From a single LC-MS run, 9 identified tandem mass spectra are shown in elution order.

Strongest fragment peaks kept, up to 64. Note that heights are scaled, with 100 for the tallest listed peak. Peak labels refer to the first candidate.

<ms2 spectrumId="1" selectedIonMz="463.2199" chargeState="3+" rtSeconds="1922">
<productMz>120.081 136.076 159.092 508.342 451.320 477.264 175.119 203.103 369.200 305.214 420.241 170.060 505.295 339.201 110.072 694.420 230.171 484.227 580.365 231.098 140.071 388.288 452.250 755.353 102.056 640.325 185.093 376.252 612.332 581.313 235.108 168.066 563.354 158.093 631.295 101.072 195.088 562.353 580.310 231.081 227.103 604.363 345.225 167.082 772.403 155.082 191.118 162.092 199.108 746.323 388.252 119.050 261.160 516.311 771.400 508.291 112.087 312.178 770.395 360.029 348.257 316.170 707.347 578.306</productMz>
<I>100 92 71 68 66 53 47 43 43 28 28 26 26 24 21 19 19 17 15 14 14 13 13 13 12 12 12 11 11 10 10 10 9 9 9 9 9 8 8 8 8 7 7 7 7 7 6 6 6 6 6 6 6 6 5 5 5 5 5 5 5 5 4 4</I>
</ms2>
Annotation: 175.119 = y1, 312.178 = y2, 369.200 = y3, 484.227 = y4, 631.295 = y5, 746.323 = y6, 420.241 = b1, 477.264 = b2, 640.325 = b3, 755.353 = b4, 158.093 = y1-NH3, 612.332 = a3, 110.072 = Imm-H, 112.087 = Imm-R-NH3, 120.081 = Imm-F, 136.076 = Imm-Y, 305.214 = intact tag
Best hit: [TMTpro]-DGYDFDGHR with an M+2 precursor (near certain)
Elemental formula: C54[13C]7H85N15[15N]2O20
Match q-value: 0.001

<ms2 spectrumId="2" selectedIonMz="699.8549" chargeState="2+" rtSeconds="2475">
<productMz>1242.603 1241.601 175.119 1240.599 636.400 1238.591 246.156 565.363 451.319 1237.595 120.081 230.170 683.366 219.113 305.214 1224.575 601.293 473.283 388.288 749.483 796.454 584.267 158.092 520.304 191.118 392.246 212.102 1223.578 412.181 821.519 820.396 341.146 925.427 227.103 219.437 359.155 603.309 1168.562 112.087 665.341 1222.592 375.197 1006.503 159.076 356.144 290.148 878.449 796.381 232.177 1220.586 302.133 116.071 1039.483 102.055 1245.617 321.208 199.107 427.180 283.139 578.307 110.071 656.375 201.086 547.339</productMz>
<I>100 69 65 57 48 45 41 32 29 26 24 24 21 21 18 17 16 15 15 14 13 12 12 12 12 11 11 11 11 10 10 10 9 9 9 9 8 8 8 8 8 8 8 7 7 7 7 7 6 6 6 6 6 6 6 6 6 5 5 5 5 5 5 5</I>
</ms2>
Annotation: 175.119 = y1, 473.283 = y4, 820.396 = y7, 392.246 = b1, 578.307 = b3, 665.341 = b4, 796.381 = b5, 925.427 = b6, 1039.483 = b7, 1223.578 = b9, 158.092 = y1-NH3, 102.055 = Imm-E, 112.087 = Imm-R-NH3, 305.214 = intact tag, 1224.575 = b9 iso1
Best hit: [TMTpro]-SGESMENALR with an M+1 precursor (near certain)
Elemental formula: C50[13C]7H97N15[15N]2O21S
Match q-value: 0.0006

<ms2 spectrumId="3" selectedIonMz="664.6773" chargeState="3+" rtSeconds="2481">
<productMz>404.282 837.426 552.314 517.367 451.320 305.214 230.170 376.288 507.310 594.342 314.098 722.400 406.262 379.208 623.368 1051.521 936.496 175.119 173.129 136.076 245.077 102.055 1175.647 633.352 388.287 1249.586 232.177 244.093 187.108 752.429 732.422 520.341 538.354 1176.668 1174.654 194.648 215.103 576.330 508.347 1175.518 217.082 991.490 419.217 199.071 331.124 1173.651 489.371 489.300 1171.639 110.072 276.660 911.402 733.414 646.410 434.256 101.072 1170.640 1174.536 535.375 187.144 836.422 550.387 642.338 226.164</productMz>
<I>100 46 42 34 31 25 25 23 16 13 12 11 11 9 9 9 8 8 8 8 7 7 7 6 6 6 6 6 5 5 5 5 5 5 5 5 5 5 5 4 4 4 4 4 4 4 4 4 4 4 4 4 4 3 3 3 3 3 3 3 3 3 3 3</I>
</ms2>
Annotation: 451.320 = y1, 226.164 = y1²⁺, 406.262 = b1, 507.310 = b2, 594.342 = b3, 722.400 = b4, 837.426 = b5, 936.496 = b6, 1051.521 = b7, 489.300 = b2-H2O, 576.330 = b3-H2O, 1249.586 = b9-H2O, 331.124 = internal SQD, 101.072 = Imm-Q, 102.055 = Imm-E, 305.214 = intact tag
Best hit: [TMTpro]-TTSQDVDESIC[Carbamidomethyl]K[TMTpro] with an M+1 precursor (near certain)
Elemental formula: C70[13C]14H141N17[15N]4O31S
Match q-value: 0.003

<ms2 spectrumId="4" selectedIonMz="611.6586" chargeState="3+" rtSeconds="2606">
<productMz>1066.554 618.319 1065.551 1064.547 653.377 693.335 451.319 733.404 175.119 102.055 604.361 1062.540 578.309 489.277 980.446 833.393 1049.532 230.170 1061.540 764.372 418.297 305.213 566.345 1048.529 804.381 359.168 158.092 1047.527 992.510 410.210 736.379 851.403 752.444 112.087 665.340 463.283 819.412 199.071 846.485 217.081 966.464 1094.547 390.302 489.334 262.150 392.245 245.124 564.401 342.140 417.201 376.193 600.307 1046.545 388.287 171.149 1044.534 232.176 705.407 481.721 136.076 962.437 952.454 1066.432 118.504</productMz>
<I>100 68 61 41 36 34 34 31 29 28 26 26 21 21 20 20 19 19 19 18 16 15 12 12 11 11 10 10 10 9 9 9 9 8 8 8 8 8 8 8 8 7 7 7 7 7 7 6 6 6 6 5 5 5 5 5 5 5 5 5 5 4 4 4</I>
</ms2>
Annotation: 451.319 = y1, 566.345 = y2, 653.377 = y3, 752.444 = y4, 392.245 = b1, 463.283 = b2, 578.309 = b3, 693.335 = b4, 764.372 = b5, 851.403 = b6, 980.446 = b7, 618.319 = y9-H2O²⁺, 833.393 = b6-H2O, 962.437 = b7-H2O, 665.340 = a4, 736.379 = a5, 952.454 = a7, 102.055 = Imm-E, 305.213 = intact tag
Best hit: [TMTpro]-SADDASEVVSDK[TMTpro] with an M+2 precursor (near certain)
Elemental formula: C64[13C]14H129N15[15N]4O30
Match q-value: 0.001

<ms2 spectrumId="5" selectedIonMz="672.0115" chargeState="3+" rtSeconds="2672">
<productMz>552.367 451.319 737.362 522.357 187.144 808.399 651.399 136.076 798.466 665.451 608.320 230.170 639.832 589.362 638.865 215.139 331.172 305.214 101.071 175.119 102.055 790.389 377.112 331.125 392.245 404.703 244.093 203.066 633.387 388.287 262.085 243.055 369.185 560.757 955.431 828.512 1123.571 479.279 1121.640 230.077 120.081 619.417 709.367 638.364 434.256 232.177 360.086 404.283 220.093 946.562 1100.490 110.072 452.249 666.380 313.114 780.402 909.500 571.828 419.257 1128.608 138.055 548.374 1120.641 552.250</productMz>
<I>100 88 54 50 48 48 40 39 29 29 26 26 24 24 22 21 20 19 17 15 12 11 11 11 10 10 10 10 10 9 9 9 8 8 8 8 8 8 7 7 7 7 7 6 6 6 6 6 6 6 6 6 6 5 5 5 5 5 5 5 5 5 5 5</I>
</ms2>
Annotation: 451.319 = y1, 552.367 = y2, 665.451 = y3, 828.512 = y4, 392.245 = b1, 479.279 = b2, 608.320 = b3, 737.362 = b4, 808.399 = b5, 955.431 = b6, 790.389 = b5-H2O, 709.367 = a4, 780.402 = a5, 187.144 = internal IT-CO, 215.139 = internal IT, 230.077 = internal ND, 262.085 = internal M[Oxidation]N, 377.112 = internal M[Oxidation]ND, 102.055 = Imm-E, 136.076 = Imm-Y, 305.214 = intact tag
Best hit: [TMTpro]-SSEEAM[Oxidation]NDYITK[TMTpro] with an M+2 precursor (near certain)
Elemental formula: C73[13C]14H140N16[15N]4O31S
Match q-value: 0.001

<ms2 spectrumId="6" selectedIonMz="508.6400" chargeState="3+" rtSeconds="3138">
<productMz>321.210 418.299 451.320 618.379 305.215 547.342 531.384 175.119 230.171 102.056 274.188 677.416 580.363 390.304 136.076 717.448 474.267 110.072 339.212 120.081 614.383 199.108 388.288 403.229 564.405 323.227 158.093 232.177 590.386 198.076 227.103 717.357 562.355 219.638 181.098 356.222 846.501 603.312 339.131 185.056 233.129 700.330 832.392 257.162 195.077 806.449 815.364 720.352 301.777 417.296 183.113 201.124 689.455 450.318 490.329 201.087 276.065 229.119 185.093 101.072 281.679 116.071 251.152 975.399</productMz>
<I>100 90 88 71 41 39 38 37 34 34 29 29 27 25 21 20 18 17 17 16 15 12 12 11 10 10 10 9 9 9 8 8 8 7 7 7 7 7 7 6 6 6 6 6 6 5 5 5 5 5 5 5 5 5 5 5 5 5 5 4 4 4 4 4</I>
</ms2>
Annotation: 451.320 = y1, 580.363 = y2, 677.416 = y3, 339.212 = y3²⁺, 418.299 = b1, 547.342 = b2, 618.379 = b3, 717.448 = b4, 562.355 = y2-H2O, 281.679 = y2-H2O²⁺, 390.304 = a1, 590.386 = a3, 689.455 = a4, 199.108 = internal EP-CO, 201.087 = internal EA, 201.124 = internal VE-CO, 227.103 = internal EP, 229.119 = internal VE, 102.056 = Imm-E, 305.215 = intact tag
Best hit: [TMTpro]-IEAVEPEK[TMTpro] with an M+1 precursor (near certain)
Elemental formula: C56[13C]14H117N11[15N]4O21
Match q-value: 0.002

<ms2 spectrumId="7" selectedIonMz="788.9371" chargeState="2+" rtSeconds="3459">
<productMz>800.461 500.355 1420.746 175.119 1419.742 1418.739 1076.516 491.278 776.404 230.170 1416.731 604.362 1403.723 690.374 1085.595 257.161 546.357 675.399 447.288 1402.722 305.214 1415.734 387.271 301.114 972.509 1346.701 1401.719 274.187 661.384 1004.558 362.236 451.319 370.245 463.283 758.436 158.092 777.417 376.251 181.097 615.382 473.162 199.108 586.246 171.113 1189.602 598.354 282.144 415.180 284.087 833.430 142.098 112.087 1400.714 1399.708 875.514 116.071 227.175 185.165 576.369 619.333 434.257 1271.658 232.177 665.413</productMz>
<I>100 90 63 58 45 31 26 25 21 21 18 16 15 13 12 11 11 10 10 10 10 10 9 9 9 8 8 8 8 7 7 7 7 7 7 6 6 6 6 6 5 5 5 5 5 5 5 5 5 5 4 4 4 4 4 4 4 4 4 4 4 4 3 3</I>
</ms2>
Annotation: 175.119 = y1, 274.187 = y2, 387.271 = y3, 500.355 = y4, 615.382 = y5, 800.461 = y7, 972.509 = y9, 1085.595 = y10, 362.236 = b1, 491.278 = b2, 604.362 = b3, 661.384 = b4, 776.404 = b5, 833.430 = b6, 1076.516 = b8, 1189.602 = b9, 158.092 = y1-NH3, 257.161 = y2-NH3, 370.245 = y3-NH3, 598.354 = y5-NH3, 463.283 = a2, 576.369 = a3, 171.113 = internal IG, 227.175 = internal IL, 301.114 = internal DGQ, 415.180 = internal EIGD, 112.087 = Imm-R-NH3, 305.214 = intact tag
Best hit: [TMTpro]-GEIGDGQDILVR with an M+1 precursor (near certain)
Elemental formula: C61[13C]7H115N17[15N]2O23
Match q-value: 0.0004

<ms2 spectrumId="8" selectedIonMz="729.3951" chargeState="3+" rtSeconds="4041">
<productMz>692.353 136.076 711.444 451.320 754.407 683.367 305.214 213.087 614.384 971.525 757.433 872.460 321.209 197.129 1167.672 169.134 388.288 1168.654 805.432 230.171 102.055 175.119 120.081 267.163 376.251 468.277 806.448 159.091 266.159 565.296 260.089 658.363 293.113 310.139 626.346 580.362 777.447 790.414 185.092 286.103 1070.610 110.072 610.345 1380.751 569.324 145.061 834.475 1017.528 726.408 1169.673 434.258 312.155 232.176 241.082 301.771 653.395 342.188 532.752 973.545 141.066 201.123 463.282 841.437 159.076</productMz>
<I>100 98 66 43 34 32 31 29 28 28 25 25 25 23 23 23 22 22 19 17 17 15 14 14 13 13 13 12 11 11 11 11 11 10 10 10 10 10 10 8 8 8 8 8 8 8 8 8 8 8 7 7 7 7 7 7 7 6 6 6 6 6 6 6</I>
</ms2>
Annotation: 175.119 = y1, 658.363 = y5, 757.433 = y6, 872.460 = y7, 971.525 = y8, 376.251 = b1, 463.282 = b2, 692.353 = b4, 805.432 = b5, 1017.528 = b7, 777.447 = a5, 310.139 = internal PDP, 312.155 = internal DPV, 305.214 = intact tag
Best hit: [TMTpro]-ASNDIPDPVVDVQINQR with an M+2 precursor (near certain)
Elemental formula: C87[13C]7H155N25[15N]2O32
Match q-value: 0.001

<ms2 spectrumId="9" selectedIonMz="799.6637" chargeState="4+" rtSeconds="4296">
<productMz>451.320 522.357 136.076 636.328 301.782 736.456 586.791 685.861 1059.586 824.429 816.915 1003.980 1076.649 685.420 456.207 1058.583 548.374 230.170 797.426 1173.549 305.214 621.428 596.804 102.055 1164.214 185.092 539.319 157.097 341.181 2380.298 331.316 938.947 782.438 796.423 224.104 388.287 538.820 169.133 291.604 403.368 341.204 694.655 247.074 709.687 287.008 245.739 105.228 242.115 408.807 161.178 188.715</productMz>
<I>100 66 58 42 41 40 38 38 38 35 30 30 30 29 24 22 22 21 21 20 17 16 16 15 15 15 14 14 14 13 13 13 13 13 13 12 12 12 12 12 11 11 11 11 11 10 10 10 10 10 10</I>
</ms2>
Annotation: 451.320 = y1, 522.357 = y2, 621.428 = y3, 736.456 = y4, 538.820 = y8²⁺, 824.429 = b5, 586.791 = b8²⁺, 636.328 = b9²⁺, 685.861 = b10²⁺, 816.915 = b12²⁺, 938.947 = b14²⁺, 157.097 = internal GV, 185.092 = internal PS, 224.104 = internal PSG-H2O, 242.115 = internal PSG, 341.181 = internal PSGV, 456.207 = internal PSGVD, 102.055 = Imm-E, 136.076 = Imm-Y, 305.214 = intact tag, 539.319 = y8²⁺ iso1
Best hit: [TMTpro]-NNAGYPHNVVFDEDEIPSGVDVAK[TMTpro] with an M+1 precursor (very likely)
Elemental formula: C129[13C]14H218N32[15N]4O46
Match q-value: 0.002

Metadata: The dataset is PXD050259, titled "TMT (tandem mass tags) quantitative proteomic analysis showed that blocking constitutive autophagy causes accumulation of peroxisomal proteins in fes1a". This sample is of Arabidopsis thaliana origin. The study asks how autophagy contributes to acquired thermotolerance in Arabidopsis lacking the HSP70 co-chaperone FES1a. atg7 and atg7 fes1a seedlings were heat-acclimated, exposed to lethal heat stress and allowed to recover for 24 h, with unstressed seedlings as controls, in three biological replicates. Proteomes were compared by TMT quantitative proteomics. Experimental condition: material: seedlings; medium: MS solid medium. Digestion enzyme: trypsin. Acquisition: HCD on Q Exactive HF.